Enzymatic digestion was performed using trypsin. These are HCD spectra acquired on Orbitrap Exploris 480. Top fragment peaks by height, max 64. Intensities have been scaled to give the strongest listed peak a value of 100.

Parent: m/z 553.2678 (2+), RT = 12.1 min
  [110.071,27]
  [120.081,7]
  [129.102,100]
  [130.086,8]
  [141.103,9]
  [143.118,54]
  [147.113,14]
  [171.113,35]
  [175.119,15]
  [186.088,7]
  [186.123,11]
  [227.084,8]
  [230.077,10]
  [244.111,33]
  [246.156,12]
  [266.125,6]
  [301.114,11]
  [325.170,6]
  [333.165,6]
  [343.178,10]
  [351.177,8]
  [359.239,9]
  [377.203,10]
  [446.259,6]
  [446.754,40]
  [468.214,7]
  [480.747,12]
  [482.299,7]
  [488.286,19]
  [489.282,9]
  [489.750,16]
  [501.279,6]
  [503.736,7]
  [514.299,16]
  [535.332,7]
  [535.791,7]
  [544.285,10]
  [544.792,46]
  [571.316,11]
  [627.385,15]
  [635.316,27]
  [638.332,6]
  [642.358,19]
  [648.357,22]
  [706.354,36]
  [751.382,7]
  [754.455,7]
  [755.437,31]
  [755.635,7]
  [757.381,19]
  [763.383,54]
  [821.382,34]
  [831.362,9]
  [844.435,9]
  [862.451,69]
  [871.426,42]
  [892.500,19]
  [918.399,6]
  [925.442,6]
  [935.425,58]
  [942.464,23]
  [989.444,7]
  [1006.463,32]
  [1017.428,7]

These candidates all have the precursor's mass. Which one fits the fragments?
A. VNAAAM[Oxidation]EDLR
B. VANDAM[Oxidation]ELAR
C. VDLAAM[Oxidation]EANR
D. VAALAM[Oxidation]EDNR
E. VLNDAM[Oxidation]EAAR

Final answer: B, VANDAM[Oxidation]ELAR.

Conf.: 99%
Assignments: y8 (935.425), a2 (143.118), y8-CH4SO (871.426), y6 (706.354), b2 (171.113), y7 (821.382), y9 (1006.463), y5 (635.316), y9-CH4SO (942.464), y4 (488.286), y7-CH4SO (757.381), y6-CH4SO (642.358), y1 (175.119), y2 (246.156), y5-CH4SO (571.316), int(AND) (301.114), y3 (359.239), y9-NH3 (989.444), y8(2+) (468.214), y9(2+) (503.736), y8-NH3 (918.399)